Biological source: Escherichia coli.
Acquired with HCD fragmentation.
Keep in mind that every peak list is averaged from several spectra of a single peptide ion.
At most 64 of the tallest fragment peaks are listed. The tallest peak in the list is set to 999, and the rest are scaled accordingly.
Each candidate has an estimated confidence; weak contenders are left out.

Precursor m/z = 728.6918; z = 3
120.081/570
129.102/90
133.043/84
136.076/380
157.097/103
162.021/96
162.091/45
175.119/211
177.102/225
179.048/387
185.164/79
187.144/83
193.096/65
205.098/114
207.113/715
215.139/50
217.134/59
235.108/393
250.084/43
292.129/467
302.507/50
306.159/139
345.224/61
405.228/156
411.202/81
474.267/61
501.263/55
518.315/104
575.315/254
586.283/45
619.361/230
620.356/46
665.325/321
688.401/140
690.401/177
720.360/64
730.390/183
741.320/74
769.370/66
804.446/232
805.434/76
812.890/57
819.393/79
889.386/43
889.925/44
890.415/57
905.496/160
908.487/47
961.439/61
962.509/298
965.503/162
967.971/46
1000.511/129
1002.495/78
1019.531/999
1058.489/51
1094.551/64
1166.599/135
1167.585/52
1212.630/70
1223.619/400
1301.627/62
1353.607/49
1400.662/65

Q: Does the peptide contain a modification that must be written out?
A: No reportable modification.

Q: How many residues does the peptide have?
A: 21 residues in total.

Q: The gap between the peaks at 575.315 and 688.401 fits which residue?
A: The gap is 113.086, which matches leucine or isoleucine (L/I), residue mass 113.084.

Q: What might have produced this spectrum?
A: {"VGAPPGYVGYEEGGYLTEAVR": "almost certain"}

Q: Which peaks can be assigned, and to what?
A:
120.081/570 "none"
129.102/90 "a(2)"
133.043/84 "none"
136.076/380 "immonium Y"
157.097/103 "b(2)"
162.021/96 "none"
162.091/45 "none"
175.119/211 "y(1)"
177.102/225 "none"
179.048/387 "none"
185.164/79 "none"
187.144/83 "none"
193.096/65 "none"
205.098/114 "none"
207.113/715 "none"
215.139/50 "none"
217.134/59 "none"
235.108/393 "none"
250.084/43 "none"
292.129/467 "none"
302.507/50 "none"
306.159/139 "none"
345.224/61 "y(3)"
405.228/156 "none"
411.202/81 "none"
474.267/61 "y(4)"
501.263/55 "none"
518.315/104 "none"
575.315/254 "y(5)"
586.283/45 "none"
619.361/230 "none"
620.356/46 "none"
665.325/321 "none"
688.401/140 "y(6)"
690.401/177 "none"
720.360/64 "none"
730.390/183 "none"
741.320/74 "none"
769.370/66 "none"
804.446/232 "none"
805.434/76 "none"
812.890/57 "none"
819.393/79 "none"
889.386/43 "none"
889.925/44 "none"
890.415/57 "none"
905.496/160 "none"
908.487/47 "y(8)"
961.439/61 "none"
962.509/298 "none"
965.503/162 "y(9)"
967.971/46 "none"
1000.511/129 "none"
1002.495/78 "none"
1019.531/999 "none"
1058.489/51 "none"
1094.551/64 "y(10)"
1166.599/135 "none"
1167.585/52 "none"
1212.630/70 "none"
1223.619/400 "none"
1301.627/62 "none"
1353.607/49 "none"
1400.662/65 "none"

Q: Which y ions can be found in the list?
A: y1, y3, y4, y5, y6, y8, y9 and y10.

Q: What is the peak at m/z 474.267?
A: m/z: 474.267 | Ion: y(4) | Description: the last 4 residues (EAVR), charge 1+

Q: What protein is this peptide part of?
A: Chaperone protein ClpB (clpB, P63284), residues 647 to 667.